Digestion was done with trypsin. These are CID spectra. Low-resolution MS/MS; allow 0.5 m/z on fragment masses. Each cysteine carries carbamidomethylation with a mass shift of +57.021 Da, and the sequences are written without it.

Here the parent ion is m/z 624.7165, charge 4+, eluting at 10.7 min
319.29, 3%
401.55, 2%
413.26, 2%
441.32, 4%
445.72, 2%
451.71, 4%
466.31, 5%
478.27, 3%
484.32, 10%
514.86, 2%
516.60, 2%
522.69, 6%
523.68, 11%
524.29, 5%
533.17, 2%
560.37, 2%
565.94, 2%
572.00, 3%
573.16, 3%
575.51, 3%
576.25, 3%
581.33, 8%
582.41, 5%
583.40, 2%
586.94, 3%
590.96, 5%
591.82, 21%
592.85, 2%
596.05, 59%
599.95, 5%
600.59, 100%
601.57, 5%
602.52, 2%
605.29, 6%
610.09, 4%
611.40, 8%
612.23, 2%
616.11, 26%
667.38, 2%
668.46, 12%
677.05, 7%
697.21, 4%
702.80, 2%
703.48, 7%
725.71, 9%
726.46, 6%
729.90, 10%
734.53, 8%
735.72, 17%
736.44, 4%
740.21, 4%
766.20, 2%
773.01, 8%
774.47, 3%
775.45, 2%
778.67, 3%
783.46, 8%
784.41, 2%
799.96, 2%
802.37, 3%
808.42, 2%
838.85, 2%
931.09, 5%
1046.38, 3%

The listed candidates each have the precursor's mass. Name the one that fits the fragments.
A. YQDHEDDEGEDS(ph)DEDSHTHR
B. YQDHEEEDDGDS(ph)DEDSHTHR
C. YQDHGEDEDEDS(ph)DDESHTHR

B, which is YQDHEEEDDGDS(ph)DEDSHTHR.

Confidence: probable, 90%
Also possible: YQDHEEEDDGDSDEDS(ph)HTHR, outside chance, 5%
Assigned peaks for the first candidate:
y3: 413.26
y12+++: 484.32
b8++: 523.68
b9++: 581.33
y10-H3PO4++: 590.96
p-H3PO4++++: 600.59
y11++: 668.46
y12++: 725.71
y18+++: 735.72
y13++: 783.46
b6: 802.37
b8: 1046.38